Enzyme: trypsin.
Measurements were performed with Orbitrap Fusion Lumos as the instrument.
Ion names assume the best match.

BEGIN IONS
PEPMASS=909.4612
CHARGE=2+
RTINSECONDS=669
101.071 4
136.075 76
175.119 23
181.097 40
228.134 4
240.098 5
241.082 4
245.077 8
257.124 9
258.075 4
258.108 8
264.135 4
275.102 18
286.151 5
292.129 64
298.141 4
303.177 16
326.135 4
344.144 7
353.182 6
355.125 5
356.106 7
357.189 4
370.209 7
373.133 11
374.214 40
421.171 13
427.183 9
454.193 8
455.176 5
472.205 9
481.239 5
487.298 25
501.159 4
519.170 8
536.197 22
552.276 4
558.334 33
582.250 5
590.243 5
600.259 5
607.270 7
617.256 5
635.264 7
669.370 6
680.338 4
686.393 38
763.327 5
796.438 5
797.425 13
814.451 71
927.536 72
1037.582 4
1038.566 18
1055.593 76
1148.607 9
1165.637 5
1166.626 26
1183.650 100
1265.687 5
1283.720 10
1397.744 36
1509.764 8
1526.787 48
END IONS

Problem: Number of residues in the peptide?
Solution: Peptide length = 15 residues.

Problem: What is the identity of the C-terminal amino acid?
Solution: Arginine [R].

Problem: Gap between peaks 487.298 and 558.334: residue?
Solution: Peak-to-peak difference 71.036; matches alanine (A), residue mass 71.037.

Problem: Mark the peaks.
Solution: 175.119 [y1 +R], 303.177 [y2 +Q], 374.214 [y3 +A], 487.298 [y4 +L], 558.334 [y5 +A], 686.393 [y6 +Q], 814.451 [y7 +Q], 927.536 [y8 +L], 1055.593 [y9 +Q], 1183.650 [y10 +Q], 1397.744 [y12 +DV], 1526.787 [y13 +E], 292.129 [b2 +YQ], 421.171 [b3 +E], 536.197 [b4 +D], 635.264 [b5 +V], 763.327 [b6 +Q], 286.151 [y2-NH3], 357.189 [y3-NH3], 669.370 [y6-NH3], 797.425 [y7-NH3], 1038.566 [y9-NH3], 1166.626 [y10-NH3], 1265.687 [y11-NH3], 1509.764 [y13-NH3], 275.102 [b2-NH3], 519.170 [b4-NH3], 617.256 [b5-H2O], 264.135 [a2], 607.270 [a5], 228.134 [VQ internal], 240.098 [QE-H2O internal], 245.077 [ED internal], 257.124 [QQ internal], 258.108 [QE internal], 326.135 [EDV-H2O internal], 344.144 [EDV internal], 355.125 [QED-H2O internal], 370.209 [QQL internal], 373.133 [QED internal], 472.205 [QEDV internal], 101.071 [immonium Q], 136.075 [immonium Y]

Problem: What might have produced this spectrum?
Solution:
#1 YQEDVQQLQQALAQR, 0.99

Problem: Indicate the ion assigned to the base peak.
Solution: The identity of the m/z 1183.650 peak is y10: the last 10 residues (QQLQQALAQR), charge 1+.

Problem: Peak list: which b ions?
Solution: b2, b3, b4, b5 and b6.